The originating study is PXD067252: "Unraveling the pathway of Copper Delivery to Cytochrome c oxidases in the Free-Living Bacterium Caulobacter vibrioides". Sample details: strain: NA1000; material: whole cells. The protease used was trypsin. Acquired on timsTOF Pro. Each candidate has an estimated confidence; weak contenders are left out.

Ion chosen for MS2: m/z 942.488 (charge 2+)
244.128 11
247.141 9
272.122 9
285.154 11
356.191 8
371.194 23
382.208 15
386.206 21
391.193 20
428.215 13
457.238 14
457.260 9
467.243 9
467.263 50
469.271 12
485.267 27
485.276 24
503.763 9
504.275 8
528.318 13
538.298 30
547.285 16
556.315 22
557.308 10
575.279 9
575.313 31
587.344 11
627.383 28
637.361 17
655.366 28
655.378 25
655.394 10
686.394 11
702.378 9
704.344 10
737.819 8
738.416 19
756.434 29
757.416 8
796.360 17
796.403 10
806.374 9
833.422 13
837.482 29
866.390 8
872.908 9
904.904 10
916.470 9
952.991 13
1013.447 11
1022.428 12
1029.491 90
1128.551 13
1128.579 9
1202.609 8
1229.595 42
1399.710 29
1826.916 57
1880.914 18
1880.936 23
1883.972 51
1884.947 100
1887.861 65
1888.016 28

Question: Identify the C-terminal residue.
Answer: Residue: arginine (R).

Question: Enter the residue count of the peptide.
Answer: Its length is 18 residues.

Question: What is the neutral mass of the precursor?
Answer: The neutral mass is 1882.961 Da, from (m/z − 1.00728) × 2.

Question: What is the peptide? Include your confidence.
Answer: GVQTVAVTVDPDDALIDR (0.99)

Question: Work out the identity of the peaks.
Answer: 285.154 b3 | 386.206 b4 | 467.263 b5-H2O | 485.276 b5 | 528.318 a6 | 538.298 b6-H2O | 556.315 b6 | 587.344 y5 | 627.383 a7 | 637.361 b7-H2O | 655.378 b7 | 702.378 y6 | 738.416 b8-H2O | 756.434 b8 | 837.482 b9-H2O | 1029.491 y9 | 1128.551 y10 | 1229.595 y11 | 1399.710 y13 | 1826.916 y17 | 1883.972 precursor

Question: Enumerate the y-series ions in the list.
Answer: y5, y6, y9, y10, y11, y13 and y17.

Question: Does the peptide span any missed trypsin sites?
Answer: None were missed.

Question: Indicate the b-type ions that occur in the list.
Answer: b3, b4, b5, b6, b7 and b8.